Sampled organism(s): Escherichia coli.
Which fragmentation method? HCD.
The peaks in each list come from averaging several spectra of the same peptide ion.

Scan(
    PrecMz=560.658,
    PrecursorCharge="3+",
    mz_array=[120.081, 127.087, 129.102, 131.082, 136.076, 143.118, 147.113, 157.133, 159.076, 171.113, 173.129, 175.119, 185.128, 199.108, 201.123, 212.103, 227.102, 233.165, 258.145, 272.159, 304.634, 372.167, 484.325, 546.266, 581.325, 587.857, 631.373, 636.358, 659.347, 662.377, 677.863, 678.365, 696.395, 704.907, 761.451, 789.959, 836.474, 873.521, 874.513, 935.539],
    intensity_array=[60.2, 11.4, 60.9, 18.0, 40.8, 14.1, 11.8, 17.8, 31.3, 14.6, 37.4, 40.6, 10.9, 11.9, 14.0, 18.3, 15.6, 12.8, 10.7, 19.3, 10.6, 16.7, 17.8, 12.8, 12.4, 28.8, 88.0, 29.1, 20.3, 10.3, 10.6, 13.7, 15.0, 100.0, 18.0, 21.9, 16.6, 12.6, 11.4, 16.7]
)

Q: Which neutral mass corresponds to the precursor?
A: A neutral mass of 1678.952 Da follows from (m/z − 1.00728) × 3.

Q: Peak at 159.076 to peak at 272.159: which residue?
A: The separation is 113.083, consistent with leucine or isoleucine (L/I) at residue mass 113.084.

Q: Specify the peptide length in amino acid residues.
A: Its length is 15 residues.

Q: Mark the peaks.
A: 175.119 [y1 +R], 662.377 [y5], 587.857 [y10^2], 631.373 [y11^2 +S], 704.907 [y12^2 +F], 761.451 [y13^2 +L], 789.959 [y14^2 +G], 159.076 [b2 +TG], 272.159 [b3 +L], 696.395 [y12-NH3^2], 131.082 [a2], 143.118 [int. GL-CO], 171.113 [int. GL], 199.108 [int. TP], 258.145 [int. SGL], 120.081 [imm(F)]

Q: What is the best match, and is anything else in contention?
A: TGLFSGLLKTPSFRR
Confidence: 99%